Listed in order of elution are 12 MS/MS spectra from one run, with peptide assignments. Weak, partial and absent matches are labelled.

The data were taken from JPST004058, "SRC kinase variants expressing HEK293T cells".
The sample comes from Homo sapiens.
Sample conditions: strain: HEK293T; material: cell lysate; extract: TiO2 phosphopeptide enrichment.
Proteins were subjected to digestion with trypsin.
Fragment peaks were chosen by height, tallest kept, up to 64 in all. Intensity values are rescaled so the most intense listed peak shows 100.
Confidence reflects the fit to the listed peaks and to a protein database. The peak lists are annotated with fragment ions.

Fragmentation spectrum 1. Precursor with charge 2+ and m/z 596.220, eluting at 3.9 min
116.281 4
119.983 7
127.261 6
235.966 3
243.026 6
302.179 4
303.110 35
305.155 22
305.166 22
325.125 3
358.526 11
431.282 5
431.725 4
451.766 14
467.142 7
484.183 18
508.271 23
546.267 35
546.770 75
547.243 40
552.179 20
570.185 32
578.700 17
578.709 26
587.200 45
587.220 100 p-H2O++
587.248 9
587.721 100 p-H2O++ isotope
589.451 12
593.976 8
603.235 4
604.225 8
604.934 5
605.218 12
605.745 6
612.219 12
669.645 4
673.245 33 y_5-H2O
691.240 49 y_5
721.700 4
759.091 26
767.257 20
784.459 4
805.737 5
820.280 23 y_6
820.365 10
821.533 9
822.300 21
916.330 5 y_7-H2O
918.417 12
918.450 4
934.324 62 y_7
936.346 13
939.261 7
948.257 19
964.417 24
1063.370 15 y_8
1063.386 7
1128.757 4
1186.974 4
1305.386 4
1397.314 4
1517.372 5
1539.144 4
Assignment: QENESGY[+79.9663]ER
Certainty: good, 90%

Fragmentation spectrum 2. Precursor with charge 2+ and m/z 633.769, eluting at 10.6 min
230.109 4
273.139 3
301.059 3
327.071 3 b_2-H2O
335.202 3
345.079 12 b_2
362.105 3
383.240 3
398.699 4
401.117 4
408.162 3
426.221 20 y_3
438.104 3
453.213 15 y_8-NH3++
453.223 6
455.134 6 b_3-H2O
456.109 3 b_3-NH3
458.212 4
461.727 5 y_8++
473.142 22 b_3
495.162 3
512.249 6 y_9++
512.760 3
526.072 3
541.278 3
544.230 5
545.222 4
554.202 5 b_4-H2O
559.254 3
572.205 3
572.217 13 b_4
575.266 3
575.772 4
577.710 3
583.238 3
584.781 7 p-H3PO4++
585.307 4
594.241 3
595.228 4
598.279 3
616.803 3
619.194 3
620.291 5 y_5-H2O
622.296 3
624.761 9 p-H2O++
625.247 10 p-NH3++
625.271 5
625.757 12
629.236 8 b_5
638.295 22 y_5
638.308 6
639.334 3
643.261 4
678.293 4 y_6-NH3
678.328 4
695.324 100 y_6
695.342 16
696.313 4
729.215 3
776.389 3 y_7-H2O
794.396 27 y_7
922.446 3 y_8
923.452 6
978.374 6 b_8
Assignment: Y[+79.9663]TQVGPDHNR
Certainty: firm, 99%

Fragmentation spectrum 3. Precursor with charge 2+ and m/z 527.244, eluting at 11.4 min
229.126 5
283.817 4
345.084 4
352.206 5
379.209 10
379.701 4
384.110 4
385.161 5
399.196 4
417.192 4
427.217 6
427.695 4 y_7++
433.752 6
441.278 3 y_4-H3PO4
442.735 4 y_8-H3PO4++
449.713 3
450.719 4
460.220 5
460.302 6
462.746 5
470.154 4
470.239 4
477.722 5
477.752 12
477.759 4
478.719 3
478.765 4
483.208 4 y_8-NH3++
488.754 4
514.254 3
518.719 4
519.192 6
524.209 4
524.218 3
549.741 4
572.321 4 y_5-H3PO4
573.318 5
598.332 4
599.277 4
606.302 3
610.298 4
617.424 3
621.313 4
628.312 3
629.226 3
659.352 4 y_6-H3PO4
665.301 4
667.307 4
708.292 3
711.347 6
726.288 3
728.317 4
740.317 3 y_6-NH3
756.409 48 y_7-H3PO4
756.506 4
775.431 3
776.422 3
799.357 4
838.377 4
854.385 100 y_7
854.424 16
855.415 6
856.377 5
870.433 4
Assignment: AQPSMS[+79.9663]PKK
Certainty: good, 90%
Alternative assignments: AQPS[+79.9663]MSPKK [speculative, 10%]
Localization is not certain.

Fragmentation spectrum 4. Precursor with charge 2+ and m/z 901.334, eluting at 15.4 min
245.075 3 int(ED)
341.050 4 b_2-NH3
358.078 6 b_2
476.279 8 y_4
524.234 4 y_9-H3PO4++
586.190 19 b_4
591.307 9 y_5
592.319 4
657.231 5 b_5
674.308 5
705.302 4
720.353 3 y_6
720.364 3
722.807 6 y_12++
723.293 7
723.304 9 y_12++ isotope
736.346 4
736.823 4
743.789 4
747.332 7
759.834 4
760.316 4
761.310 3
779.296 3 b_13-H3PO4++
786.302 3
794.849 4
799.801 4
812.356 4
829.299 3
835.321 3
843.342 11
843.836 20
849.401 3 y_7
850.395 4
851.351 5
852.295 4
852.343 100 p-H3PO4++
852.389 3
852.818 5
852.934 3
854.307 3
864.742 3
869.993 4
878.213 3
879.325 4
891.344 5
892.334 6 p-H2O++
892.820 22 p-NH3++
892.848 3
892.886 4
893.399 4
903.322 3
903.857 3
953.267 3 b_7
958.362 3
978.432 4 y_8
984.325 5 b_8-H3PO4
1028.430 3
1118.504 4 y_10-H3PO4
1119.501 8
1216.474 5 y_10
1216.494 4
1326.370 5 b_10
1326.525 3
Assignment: Y[+79.9663]NLDAS[+79.9663]EEEDSNKK
Certainty: firm, 99%

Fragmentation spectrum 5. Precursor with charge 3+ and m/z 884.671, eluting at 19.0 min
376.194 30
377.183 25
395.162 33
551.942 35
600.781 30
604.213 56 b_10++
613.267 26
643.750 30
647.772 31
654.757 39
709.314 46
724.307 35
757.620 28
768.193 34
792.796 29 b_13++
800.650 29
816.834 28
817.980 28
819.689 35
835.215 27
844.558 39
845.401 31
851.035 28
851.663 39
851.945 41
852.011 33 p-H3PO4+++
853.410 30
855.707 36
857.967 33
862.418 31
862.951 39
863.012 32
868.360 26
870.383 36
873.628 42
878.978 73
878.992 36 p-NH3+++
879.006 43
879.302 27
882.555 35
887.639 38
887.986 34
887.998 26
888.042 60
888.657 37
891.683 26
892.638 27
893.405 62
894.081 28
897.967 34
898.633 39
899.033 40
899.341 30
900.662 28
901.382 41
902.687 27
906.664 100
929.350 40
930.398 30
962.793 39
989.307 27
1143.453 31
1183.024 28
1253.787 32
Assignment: S[+79.9663]NNS[+79.9663]RKSSADTEFSDEC[+57.0215]TTAER
Certainty: speculative, 15%
Alternative assignments: S[+79.9663]NNSRKSS[+79.9663]ADTEFSDEC[+57.0215]TTAER [speculative, 10%]; S[+79.9663]NNSRKS[+79.9663]SADTEFSDEC[+57.0215]TTAER [speculative, 10%]; another sequence or form [fair, 65%]
Localization is not certain.

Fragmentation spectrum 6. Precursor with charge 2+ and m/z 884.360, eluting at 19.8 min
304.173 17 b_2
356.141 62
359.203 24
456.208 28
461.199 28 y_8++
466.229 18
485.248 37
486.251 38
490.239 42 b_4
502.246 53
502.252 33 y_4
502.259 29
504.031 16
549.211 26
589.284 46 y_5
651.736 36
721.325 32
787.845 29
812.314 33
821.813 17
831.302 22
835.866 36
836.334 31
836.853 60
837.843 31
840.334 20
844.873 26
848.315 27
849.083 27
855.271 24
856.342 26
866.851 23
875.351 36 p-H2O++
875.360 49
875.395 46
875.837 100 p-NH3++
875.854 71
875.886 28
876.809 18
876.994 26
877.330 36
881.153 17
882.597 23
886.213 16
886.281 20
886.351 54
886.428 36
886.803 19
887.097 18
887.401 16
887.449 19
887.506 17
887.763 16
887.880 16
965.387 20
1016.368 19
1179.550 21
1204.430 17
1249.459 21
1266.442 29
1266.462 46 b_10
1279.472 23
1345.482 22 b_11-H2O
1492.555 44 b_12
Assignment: RFGEY[+79.9663]NSNMSPEEK
Certainty: tentative, 50%
Alternative assignments: RFGEYNS[+79.9663]NMSPEEK [speculative, 35%]
Localization is not certain.

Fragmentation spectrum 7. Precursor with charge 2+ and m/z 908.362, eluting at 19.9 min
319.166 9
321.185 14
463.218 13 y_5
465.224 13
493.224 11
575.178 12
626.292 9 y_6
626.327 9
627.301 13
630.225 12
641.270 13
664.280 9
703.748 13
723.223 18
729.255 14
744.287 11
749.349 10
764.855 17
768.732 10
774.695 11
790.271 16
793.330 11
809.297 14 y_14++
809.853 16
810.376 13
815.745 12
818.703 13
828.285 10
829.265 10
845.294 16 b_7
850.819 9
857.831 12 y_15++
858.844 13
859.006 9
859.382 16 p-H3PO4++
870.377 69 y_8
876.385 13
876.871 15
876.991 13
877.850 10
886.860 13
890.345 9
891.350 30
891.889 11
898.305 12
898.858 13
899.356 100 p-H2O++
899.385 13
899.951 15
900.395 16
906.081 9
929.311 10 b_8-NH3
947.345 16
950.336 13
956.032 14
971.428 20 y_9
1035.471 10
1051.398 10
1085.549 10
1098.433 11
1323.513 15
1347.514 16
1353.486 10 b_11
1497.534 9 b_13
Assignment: TPMY[+79.9663]GSQTPM[+15.9949]YGSGSR
Certainty: tentative, 60%
Alternative assignments: TPMYGS[+79.9663]QTPM[+15.9949]YGSGSR [speculative, 20%]; TPMYGSQT[+79.9663]PM[+15.9949]YGSGSR [speculative, 5%]
Localization is not certain.

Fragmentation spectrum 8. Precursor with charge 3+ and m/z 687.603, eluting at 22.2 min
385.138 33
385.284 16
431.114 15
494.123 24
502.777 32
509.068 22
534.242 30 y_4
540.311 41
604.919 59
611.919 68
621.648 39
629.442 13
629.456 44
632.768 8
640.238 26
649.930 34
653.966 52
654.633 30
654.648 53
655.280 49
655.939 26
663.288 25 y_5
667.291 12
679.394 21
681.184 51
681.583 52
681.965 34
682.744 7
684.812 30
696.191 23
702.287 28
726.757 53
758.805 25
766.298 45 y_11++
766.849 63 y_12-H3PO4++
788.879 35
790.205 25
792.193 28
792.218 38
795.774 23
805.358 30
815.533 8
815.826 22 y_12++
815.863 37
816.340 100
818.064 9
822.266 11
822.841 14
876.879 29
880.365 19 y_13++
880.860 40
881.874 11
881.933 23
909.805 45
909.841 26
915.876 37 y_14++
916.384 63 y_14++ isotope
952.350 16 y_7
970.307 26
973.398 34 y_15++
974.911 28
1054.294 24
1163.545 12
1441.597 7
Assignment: DDAEVERLT[+79.9663]C[+57.0215]EEEEEK
Certainty: good, 90%

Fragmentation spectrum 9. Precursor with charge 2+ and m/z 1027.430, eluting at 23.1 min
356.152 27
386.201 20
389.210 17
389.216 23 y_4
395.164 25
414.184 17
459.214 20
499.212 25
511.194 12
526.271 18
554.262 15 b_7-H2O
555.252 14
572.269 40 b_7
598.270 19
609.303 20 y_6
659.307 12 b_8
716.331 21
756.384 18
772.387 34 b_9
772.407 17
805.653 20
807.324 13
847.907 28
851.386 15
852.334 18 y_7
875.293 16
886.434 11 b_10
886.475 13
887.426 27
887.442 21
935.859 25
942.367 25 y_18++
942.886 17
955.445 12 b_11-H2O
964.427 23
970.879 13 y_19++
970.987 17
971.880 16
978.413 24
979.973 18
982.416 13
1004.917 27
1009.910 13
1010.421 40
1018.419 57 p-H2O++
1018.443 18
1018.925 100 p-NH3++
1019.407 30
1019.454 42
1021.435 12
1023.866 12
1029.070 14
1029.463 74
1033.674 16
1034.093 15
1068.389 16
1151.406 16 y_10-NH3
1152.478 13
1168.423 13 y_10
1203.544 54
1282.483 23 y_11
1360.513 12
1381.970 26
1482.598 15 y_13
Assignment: IGGDAGTSLNSNDY[+79.9663]GYGGQK
Certainty: good, 85%
Alternative assignments: another sequence or form [speculative, 15%]

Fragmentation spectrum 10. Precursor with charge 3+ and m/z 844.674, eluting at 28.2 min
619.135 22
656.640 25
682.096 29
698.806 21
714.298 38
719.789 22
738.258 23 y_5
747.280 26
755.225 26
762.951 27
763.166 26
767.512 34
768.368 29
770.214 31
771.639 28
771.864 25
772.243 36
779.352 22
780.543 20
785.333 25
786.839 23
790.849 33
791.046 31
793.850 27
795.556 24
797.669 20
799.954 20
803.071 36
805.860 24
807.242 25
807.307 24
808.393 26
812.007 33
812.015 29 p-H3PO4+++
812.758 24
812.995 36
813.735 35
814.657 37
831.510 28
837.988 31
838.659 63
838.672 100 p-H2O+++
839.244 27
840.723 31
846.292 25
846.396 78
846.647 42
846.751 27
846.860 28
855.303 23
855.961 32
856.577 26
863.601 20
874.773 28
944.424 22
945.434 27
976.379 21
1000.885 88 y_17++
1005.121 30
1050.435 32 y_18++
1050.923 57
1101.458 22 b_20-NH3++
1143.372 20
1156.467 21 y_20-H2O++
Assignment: MAETVDTSEMVNGATEQRTS[+79.9663]S[+79.9663]K
Certainty: speculative, 20%
Alternative assignments: MAETVDTSEMVNGATEQRT[+79.9663]S[+79.9663]SK [speculative, 5%]; MAETVDTSEMVNGATEQRT[+79.9663]SS[+79.9663]K [speculative, 5%]; MAETVDTSEMVNGAT[+79.9663]EQRTS[+79.9663]SK [speculative, 5%]; another sequence or form [fair, 65%]
Localization is not certain.

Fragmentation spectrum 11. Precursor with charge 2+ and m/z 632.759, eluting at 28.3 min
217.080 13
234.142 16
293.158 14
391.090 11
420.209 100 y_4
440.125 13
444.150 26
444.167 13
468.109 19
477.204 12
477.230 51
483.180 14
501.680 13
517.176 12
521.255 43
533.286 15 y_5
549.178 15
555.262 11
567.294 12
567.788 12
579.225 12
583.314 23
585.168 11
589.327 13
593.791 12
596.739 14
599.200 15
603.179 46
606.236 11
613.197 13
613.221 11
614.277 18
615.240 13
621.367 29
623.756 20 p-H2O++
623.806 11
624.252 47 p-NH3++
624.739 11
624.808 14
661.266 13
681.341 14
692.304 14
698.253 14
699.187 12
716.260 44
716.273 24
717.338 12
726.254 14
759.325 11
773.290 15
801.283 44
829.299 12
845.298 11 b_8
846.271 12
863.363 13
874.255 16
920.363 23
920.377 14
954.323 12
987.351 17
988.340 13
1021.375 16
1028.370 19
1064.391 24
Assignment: S[+79.9663]SFDGASLASDK
Certainty: speculative, 30%
Alternative assignments: SS[+79.9663]FDGASLASDK [speculative, 25%]; SSFDGAS[+79.9663]LASDK [speculative, 5%]; another sequence or form [tentative, 40%]
Localization is not certain.

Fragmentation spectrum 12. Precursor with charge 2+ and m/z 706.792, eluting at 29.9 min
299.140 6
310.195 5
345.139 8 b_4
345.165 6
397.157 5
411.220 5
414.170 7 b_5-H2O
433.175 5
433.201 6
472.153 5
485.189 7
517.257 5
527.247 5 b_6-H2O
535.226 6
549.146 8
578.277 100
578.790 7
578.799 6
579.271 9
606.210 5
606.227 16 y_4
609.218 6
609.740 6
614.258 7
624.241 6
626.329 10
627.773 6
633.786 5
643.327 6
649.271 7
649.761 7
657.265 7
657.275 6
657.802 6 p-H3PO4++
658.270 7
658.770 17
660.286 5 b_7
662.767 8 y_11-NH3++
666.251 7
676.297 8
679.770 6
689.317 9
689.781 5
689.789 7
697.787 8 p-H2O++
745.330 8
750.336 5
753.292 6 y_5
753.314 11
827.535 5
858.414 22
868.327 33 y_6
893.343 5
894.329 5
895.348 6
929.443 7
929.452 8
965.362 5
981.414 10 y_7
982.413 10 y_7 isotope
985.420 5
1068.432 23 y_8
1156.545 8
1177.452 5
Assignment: ADGTSLDFSTY[+79.9663]R
Certainty: good, 90%